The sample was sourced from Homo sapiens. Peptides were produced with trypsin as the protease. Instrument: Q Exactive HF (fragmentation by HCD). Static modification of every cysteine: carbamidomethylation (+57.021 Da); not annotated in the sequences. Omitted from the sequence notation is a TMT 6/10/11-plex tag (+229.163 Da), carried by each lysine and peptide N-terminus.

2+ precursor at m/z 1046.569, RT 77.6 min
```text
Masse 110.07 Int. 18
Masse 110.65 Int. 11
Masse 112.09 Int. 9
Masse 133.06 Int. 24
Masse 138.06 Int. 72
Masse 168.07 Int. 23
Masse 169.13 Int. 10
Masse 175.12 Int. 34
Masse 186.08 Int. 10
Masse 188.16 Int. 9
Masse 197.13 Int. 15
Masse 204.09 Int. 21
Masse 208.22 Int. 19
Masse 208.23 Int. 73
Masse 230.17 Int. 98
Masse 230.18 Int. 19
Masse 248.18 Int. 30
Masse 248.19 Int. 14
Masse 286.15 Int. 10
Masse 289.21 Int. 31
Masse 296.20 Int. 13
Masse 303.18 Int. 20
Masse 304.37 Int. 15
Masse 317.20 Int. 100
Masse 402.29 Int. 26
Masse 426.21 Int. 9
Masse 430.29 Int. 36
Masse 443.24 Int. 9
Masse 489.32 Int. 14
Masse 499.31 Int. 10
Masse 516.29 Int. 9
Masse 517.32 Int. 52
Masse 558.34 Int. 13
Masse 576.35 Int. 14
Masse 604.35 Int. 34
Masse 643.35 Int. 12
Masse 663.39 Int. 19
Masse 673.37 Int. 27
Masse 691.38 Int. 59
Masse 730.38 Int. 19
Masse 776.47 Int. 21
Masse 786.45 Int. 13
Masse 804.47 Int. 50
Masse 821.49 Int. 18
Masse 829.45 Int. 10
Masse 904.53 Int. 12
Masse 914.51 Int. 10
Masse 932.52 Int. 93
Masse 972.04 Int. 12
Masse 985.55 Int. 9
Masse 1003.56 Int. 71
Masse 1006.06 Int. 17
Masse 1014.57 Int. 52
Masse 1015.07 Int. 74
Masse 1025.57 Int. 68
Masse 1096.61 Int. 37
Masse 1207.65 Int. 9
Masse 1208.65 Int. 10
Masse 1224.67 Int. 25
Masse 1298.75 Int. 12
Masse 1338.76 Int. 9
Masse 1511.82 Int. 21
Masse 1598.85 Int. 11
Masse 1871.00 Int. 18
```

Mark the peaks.
- 317.20: b1
- 230.17: tag ion
- 932.52: b7
- 1015.07: parent-CH4SO(2+) iso1
- 1003.56: b8
- 1025.57: y10-CH4SO
- 691.38: b5
- 1014.57: parent-CH4SO(2+)
- 517.32: b3
- 804.47: b6
- 1096.61: y11-CH4SO
- 430.29: b2
- 604.35: b4
- 175.12: y1
- 289.21: a1
- 673.37: b5-H2O
- 402.29: a2
- 1224.67: y12-CH4SO
- 1511.82: y15-CH4SO
- 776.47: a6
- 303.18: y2
- 730.38: y7-CH4SO
- 663.39: a5
- 197.13: internal-PV
- 489.32: a3
- 576.35: a4
- 296.20: internal-PVV
- 786.45: b6-H2O
- 643.35: y6-CH4SO
- 904.53: a7
- 1298.75: b11
- 1598.85: y16-CH4SO
- 286.15: y2-NH3
- 169.13: internal-PV-CO
- 829.45: y8-CH4SO
- 499.31: b3-H2O
- 914.51: b7-H2O
- 112.09: immonium R-NH3
- 443.24: y4-CH4SO
- 985.55: b8-H2O

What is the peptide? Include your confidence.
SLSSSLQAPVVSTVGM(+15.99)QR
Assignment confidence: 99%

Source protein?
Keratin, type I cytoskeletal 20 (KRT20, P35900), residues 11 to 28.

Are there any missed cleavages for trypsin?
None present.